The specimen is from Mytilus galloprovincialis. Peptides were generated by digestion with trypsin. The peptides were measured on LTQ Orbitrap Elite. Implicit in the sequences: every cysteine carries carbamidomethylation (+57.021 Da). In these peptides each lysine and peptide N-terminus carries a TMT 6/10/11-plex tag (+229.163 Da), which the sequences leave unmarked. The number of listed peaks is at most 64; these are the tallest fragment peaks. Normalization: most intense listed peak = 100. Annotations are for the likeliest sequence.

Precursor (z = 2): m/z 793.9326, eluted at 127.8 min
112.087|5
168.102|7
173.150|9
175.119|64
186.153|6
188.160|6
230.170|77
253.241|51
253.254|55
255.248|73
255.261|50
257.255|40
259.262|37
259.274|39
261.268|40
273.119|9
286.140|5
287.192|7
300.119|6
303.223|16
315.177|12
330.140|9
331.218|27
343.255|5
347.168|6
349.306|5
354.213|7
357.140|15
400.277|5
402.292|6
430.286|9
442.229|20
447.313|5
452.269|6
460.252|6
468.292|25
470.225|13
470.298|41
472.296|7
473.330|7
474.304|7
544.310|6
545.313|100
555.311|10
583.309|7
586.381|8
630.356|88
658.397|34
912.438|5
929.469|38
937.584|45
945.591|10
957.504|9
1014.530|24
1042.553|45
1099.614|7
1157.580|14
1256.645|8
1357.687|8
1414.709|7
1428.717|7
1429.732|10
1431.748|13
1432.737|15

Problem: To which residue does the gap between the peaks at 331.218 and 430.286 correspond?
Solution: The distance between the peaks is 99.068, which fits the residue mass of valine (V), 99.068.

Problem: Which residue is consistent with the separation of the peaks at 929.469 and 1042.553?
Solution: The step is 113.084; leucine or isoleucine (L/I) has residue mass 113.084 and matches it.

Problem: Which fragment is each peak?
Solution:
* 545.31 = b3+
* 630.36 = y6+
* 230.17 = whole tag
* 175.12 = y1+
* 1042.55 = y10+
* 929.47 = y9+
* 658.40 = b4+
* 331.22 = b1+
* 1014.53 = b8+
* 303.22 = a1+
* 357.14 = internal PSDG
* 1157.58 = y11+
* 470.23 = internal PSDGL
* 330.14 = y3-NH3+
* 430.29 = b2+
* 957.50 = b7+
* 273.12 = y2-NH3+
* 1256.65 = y12+
* 583.31 = internal PSDGLL
* 460.25 = y4+
* 402.29 = a2+
* 300.12 = internal PSD
* 347.17 = y3+
* 912.44 = y9-NH3+
* 112.09 = Imm-R-NH3
* 286.14 = internal DGL

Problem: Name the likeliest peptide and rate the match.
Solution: TVDIPSDGLLGDR
Est. probability: 99%

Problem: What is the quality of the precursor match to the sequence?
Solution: Taking 793.9330 as the calculated m/z, the error equals -0.5 ppm.

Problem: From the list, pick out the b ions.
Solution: b1, b2, b3, b4, b7 and b8.